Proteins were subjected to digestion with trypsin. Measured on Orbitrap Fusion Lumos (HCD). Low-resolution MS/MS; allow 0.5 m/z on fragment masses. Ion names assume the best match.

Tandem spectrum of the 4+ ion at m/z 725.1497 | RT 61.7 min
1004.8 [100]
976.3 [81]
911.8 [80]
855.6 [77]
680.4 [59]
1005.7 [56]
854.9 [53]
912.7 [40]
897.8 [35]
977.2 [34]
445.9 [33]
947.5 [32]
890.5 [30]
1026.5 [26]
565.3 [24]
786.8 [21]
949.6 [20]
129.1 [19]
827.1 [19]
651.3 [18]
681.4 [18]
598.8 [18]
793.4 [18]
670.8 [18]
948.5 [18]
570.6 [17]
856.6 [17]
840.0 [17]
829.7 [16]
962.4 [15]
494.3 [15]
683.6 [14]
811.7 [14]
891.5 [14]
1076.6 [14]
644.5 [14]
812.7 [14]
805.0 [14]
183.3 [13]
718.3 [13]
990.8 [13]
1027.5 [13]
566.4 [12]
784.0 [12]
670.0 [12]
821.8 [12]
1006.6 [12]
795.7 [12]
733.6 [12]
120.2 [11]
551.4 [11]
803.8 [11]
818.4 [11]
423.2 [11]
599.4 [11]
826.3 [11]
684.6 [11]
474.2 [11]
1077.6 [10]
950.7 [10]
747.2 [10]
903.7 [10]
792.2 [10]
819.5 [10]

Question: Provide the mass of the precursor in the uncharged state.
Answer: By the relation M = (m/z − 1.00728) × 4, M is 2896.570 Da.

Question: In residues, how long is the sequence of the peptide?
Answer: 26 residues.

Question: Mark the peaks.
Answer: 423.2 [y_3], 494.3 [y_4], 565.3 [y_5], 680.4 [y_6], 793.4 [y_7], 890.5 [y_8], 445.9 [y_8 2+], 947.5 [y_9], 1076.6 [y_10], 644.5 [b_6], 733.6 [b_13 2+], 854.9 [b_15 2+], 911.8 [b_16 2+], 976.3 [b_17 2+], 1004.8 [b_18 2+], 120.2 [imm. F], 681.4 [y_6 M+1], 891.5 [y_8 M+1], 948.5 [y_9 M+1], 1077.6 [y_10 M+1]

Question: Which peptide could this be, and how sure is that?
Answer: AVRPGYPKLIRDVWGIEGPIDAAFTR - 99%

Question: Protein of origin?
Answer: Vitronectin (VTN, P04004), residues 187 to 212.

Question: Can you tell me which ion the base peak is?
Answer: The ion observed at m/z 1004.8 is b_18 2+. It represents the first 18 residues (AVRPGYPKLIRDVWGIEG), charge 2+.

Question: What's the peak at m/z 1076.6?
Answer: m/z 1076.6 = y_10; the last 10 residues (EGPIDAAFTR), charge 1+.